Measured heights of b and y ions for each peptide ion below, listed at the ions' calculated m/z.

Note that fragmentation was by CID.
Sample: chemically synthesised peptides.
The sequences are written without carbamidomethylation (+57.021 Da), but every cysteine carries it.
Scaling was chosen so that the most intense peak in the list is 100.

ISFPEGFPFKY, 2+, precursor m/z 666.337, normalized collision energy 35
201.123 3 b2+
310.176 9 y2+
348.192 3 b3+
457.245 9 y3+
492.745 15 y8++
554.297 49 y4+
566.279 100 y9++
574.287 5 b5+
575.800 7 b10++
609.795 3 y10++
631.309 2 b6+
701.366 3 y5+
758.387 7 y6+
778.377 28 b7+
875.430 2 b8+
887.430 4 y7+
984.483 79 y8+
1022.498 15 b9+
1131.551 16 y9+
1150.593 4 b10+
1218.583 7 y10+

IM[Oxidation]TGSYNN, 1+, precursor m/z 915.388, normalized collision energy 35
261.127 2 b2+
362.174 2 b3+
410.167 8 y3+
419.196 2 b4+
497.199 3 y4+
506.228 6 b5+
554.221 4 y5+
655.268 100 y6+
669.291 34 b6+
783.334 89 b7+
802.304 12 y7+

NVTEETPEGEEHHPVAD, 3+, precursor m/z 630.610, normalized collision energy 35
214.119 4 b2+
560.239 2 y10++
573.251 1 b5+
608.765 2 y11++
659.289 2 y12++
723.810 2 y13++
788.332 9 y14++
838.855 100 y15++

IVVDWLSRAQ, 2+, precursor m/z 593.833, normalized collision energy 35
213.160 22 b2+
218.114 31 y2+
312.228 10 b3+
374.215 42 y3+
380.709 3 y6++
427.255 19 b4+
461.247 95 y4+
485.279 19 b8++
487.756 35 y8++
520.798 28 b9++
537.291 6 y9++
574.331 56 y5+
613.334 29 b5+
726.419 53 b6+
760.410 42 y6+
813.451 17 b7+
875.437 63 y7+
969.552 100 b8+
974.505 84 y8+
1040.589 97 b9+
1073.574 2 y9+

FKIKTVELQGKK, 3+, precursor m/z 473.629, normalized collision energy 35
147.113 7 y1+
195.131 4 b3++
230.648 49 y4++
259.178 4 b4++
275.208 4 y2+
276.171 20 b2+
287.190 9 y5++
309.702 2 b5++
332.229 11 y3+
351.711 4 y6++
359.237 13 b6++
389.255 11 b3+
401.245 7 y7++
423.758 16 b7++
451.769 44 y8++
460.288 35 y4+
480.300 5 b8++
515.816 13 y9++
517.350 9 b4+
544.329 13 b9++
572.358 78 y10++
573.372 100 y5+
618.397 11 b5+
636.406 65 y11++
702.414 15 y6+
717.466 80 b6+
801.483 5 y7+
846.508 9 b7+
902.531 13 y8+
959.592 4 b8+
1087.651 4 b9+

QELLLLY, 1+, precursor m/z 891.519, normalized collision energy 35
295.165 2 y2+
371.193 10 b3+
484.277 17 b4+
521.333 2 y4+
597.361 52 b5+
634.417 2 y5+
710.445 100 b6+
763.460 1 y6+